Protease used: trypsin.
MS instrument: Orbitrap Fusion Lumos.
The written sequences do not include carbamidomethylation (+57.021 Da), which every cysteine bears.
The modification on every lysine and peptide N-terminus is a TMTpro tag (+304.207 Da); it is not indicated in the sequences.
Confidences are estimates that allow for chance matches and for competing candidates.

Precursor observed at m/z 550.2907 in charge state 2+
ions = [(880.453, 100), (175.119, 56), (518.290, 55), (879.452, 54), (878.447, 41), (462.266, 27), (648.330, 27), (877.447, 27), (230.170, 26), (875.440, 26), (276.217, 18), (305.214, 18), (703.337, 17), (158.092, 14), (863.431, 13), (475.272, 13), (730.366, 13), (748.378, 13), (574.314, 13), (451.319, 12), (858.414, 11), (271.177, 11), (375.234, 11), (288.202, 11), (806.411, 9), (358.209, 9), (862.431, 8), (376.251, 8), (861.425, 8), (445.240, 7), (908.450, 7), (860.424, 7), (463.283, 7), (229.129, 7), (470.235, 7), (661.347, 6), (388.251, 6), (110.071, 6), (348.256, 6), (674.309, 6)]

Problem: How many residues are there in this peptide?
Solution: The peptide has 7 residues.

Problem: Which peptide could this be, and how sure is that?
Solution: M[+15.9949]GESSLR
How sure: high, 99%
Not ruled out: none in contention

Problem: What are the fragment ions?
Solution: 175.119 = y1; 518.290 = p-CH4SO^2; 462.266 = y4; 648.330 = y6; 305.214 = tag ion; 158.092 = y1-NH3; 748.378 = b5-CH4SO; 574.314 = b3-CH4SO; 271.177 = y2-NH3; 375.234 = y3; 288.202 = y2; 358.209 = y3-NH3; 445.240 = y4-NH3; 661.347 = b4-CH4SO

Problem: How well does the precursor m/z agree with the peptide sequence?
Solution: From the calculated m/z, 550.2905, an error of +0.4 ppm follows.